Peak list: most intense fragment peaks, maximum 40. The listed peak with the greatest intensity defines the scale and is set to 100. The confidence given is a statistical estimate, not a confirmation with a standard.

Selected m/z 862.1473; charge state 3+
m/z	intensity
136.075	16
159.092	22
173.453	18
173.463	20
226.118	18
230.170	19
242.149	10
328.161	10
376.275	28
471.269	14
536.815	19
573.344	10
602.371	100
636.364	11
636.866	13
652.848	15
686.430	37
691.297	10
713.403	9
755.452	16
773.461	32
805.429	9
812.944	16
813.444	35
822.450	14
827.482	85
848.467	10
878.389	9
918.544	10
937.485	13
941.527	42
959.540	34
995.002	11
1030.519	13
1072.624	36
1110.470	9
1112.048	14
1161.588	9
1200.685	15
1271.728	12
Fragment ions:
mz,ion
376.275,y1+
602.371,y3+
827.482,y5+
941.527,y6+
471.269,y6++
813.444,y12++
573.344,b3+
686.430,b4+
773.461,b5+
959.540,b6+
1072.624,b7+
1200.685,b8+
1271.728,b9+
713.403,y4-NH3+
755.452,b5-H2O+
226.118,int PQ
242.149,int LQ
328.161,int QAQ
159.092,imm W
230.170,tag ion
Proposed peptide: [TMT6plex]-ETLISWLQAQMLNPQPEK[TMT6plex], 99%
Mods: a TMT 6/10/11-plex tag on the N-terminus and a TMT 6/10/11-plex tag on K18
Calculated mass: 2583.4136 Da
Error: +2.5 ppm
Explained intensity: 69%
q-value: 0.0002
Species: Homo sapiens
Neutral mass: 2583.420 Da
Order not fixed by the main ion series: E1-L3, Q10-L12, P14-Q15, P16-E17

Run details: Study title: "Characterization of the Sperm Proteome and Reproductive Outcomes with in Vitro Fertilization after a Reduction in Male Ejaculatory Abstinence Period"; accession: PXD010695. The sample was obtained from Homo sapiens. The study asks why semen from a short ejaculatory abstinence gives better sperm quality and IVF outcomes. Normal men gave a semen sample after 3–7 days of abstinence and a second one after 1–3 hours, and sperm proteomes and protein lysine modifications were compared between the two abstinence periods. Recorded for this sample: material: sperm from semen; clinical group: normal. Peptides were generated by digestion with trypsin. Acquired on Orbitrap Fusion with HCD.